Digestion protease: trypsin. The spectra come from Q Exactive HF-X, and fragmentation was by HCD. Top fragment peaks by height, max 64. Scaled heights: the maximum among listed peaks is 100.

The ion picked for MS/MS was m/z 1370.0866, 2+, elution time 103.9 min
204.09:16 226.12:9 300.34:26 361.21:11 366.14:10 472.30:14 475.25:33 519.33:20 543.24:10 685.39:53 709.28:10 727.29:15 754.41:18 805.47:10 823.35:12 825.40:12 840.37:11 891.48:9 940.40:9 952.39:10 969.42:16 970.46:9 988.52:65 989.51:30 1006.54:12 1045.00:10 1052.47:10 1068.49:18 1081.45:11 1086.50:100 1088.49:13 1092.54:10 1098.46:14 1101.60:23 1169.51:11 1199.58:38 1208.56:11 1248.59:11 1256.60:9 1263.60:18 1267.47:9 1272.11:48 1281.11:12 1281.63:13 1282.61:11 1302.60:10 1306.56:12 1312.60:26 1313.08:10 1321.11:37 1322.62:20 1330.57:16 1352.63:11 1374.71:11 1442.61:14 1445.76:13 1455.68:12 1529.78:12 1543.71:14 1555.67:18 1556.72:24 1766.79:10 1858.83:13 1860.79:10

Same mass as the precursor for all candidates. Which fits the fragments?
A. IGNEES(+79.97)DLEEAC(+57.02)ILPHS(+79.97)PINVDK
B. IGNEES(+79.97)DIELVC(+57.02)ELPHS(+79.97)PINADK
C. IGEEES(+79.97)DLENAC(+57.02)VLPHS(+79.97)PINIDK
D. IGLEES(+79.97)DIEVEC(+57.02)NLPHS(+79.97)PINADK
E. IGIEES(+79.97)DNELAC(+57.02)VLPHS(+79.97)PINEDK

Answer: A
Matched b and y ions per candidate: 7 for A, 1 for B, 2 for C, 1 for D and 1 for E.

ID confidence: secure, 99%
Fragment assignments:
| m/z | ion |
|---|---|
| 1086.50 | y9+ |
| 988.52 | y9-H3PO4+ |
| 685.39 | y6+ |
| 1199.58 | y10+ |
| 1321.11 | parent-H3PO4++ |
| 475.25 | y4+ |
| 1101.60 | y10-H3PO4+ |
| 1068.49 | y9-H2O+ |
| 754.41 | y7-H3PO4+ |
| 969.42 | b9-H3PO4+ |
| 727.29 | b7-H3PO4+ |
| 1098.46 | b10-H3PO4+ |
| 1442.61 | b13-H3PO4+ |
| 1445.76 | y13-H3PO4+ |
| 1455.68 | y12-NH3+ |
| 1374.71 | y12-H3PO4+ |
| 1169.51 | b11-H3PO4+ |
| 361.21 | y3+ |
| 840.37 | b8-H3PO4+ |
| 543.24 | b5+ |
| 1267.47 | b11+ |